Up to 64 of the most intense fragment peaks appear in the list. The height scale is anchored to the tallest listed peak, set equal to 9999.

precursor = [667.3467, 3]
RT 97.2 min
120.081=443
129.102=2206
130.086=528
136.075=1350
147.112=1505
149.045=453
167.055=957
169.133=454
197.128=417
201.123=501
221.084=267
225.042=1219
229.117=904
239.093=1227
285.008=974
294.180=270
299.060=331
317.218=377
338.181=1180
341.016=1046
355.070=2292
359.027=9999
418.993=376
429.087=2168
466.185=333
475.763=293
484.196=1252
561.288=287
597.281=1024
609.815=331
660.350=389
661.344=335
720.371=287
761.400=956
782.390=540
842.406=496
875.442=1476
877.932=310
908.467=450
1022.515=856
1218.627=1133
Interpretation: GGMTHLGKPVFNTVEDAVK
P(correct): 99%
Competing matches: none close
Modified residues: none
Monoisotopic mass: 1999.0197 Da
Explained intensity: 36%
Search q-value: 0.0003
Measured neutral mass: 1999.018 Da
Residues whose order the peaks leave open: G1-H5, G7-K8, P9-V10, E15-D16
Annotated peaks: [(120.081, "imm(F)"), (129.102, "y(1)-H2O"), (130.086, "y(1)-NH3"), (147.112, "y(1)"), (317.218, "y(3)"), (466.185, "b(5)-H2O"), (484.196, "b(5)"), (561.288, "y(5)"), (597.281, "b(6)"), (609.815, "y(11)²⁺"), (660.350, "y(6)"), (661.344, "parent-H2O³⁺"), (720.371, "b(14)²⁺"), (761.400, "y(7)"), (782.390, "b(8)"), (842.406, "b(16)²⁺"), (875.442, "y(8)"), (877.932, "b(17)²⁺"), (1022.515, "y(9)"), (1218.627, "y(11)")]

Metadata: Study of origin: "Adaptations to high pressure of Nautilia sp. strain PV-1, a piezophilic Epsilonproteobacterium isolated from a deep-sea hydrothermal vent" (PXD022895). Sample from Nautilia sp. PV-1. Experimental condition: strain: PV-1; material: cells; genome: NZ_CP026530. The enzyme used for digestion was trypsin. Spectra were acquired on Q Exactive HF.